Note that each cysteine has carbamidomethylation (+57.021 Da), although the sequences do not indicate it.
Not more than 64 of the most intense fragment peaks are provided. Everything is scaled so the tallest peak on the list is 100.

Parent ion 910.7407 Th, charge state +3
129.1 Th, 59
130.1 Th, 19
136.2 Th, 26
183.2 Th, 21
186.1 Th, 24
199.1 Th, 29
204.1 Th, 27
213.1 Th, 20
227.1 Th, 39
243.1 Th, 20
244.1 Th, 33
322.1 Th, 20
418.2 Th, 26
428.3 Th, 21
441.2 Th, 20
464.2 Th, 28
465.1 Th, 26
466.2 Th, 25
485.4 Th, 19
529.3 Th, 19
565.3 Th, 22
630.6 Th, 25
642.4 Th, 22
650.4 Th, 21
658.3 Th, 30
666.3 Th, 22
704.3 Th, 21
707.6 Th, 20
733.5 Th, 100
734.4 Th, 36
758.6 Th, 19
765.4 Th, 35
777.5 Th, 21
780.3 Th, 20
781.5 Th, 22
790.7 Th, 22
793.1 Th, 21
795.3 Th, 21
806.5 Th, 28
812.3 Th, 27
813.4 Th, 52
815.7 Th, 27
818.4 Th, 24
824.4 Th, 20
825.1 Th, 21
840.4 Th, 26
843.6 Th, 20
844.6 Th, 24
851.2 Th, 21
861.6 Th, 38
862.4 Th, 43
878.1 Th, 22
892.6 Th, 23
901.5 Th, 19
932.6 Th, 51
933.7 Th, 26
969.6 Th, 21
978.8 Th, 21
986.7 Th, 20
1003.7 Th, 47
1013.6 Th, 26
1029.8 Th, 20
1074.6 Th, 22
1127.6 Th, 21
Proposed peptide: VVHASGDASYSAGDS[Phospho]GDAAAQPAFTGIK - 0.45; alternatively VVHASGDASYS[Phospho]AGDSGDAAAQPAFTGIK - 0.35; alternatively VVHASGDAS[Phospho]YSAGDSGDAAAQPAFTGIK - 0.10
These differ only in where the modification sits.
Observed mass: 2729.200 Da
Assignments for the first candidate: 129.1: y1-H2O | 136.2: immonium Y | 199.1: b2 | 204.1: b4++ | 418.2: y4 | 565.3: y5 | 650.4: b14-H2O++ | 666.3: b7 | 707.6: y14++ | 733.5: y7 | 734.4: y7 isotope | 806.5: b9-H2O | 815.7: b18-H3PO4++ | 824.4: b9 | 843.6: y8-H2O | 844.6: y8-NH3 | 861.6: y8 | 932.6: y9 | 933.7: y9 isotope | 1003.7: y10 | 1074.6: b11 or y11 | 1127.6: b12-H2O

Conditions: Species: Homo sapiens. Recorded for this sample: material: fresh frozen brain tissue; clinical group: normal brain. Analysis was carried out on Orbitrap Fusion Lumos. Fragment tolerance: 0.5 m/z.